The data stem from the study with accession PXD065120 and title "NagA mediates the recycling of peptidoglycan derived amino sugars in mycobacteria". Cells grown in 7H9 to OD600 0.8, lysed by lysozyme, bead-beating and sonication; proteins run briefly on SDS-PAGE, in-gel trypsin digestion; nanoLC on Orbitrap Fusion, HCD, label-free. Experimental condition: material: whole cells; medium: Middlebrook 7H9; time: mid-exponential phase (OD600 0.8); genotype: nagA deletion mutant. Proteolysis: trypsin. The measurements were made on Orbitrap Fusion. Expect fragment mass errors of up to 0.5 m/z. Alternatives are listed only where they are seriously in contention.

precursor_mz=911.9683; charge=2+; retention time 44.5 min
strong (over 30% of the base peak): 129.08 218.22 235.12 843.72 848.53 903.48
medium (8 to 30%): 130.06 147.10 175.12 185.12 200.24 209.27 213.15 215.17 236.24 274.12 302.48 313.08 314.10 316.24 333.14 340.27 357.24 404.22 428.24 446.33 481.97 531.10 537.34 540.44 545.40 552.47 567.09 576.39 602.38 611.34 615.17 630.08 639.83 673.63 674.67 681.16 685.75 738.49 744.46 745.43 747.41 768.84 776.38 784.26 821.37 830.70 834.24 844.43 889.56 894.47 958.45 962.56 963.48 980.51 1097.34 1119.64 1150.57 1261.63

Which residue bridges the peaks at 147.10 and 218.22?
Spacing 71.12 -> alanine (A), residue mass 71.04.

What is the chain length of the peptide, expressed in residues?
19 residues long.

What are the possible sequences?
- HPGGTTSQVDVAAGVLDAK - almost certain

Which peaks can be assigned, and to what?
| m/z | ion |
|---|---|
| 235.12 | b2 |
| 848.53 | b9-17 |
| 129.08 | y1-18 |
| 218.22 | y2 |
| 843.72 | y18^2 or y9 |
| 274.12 | b3-18 |
| 602.38 | y6 |
| 333.14 | y3 |
| 147.10 | y1 |
| 446.33 | y4 |
| 540.44 | b11^2 |
| 962.56 | b10-18 |
| 316.24 | y3-17 |
| 958.45 | y10 |
| 980.51 | b10 |
| 200.24 | y2-18 |
| 744.46 | y8 |
| 545.40 | y5 |
| 1150.57 | b12 |
| 1261.63 | b14-17 |

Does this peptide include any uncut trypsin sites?
No missed cleavages.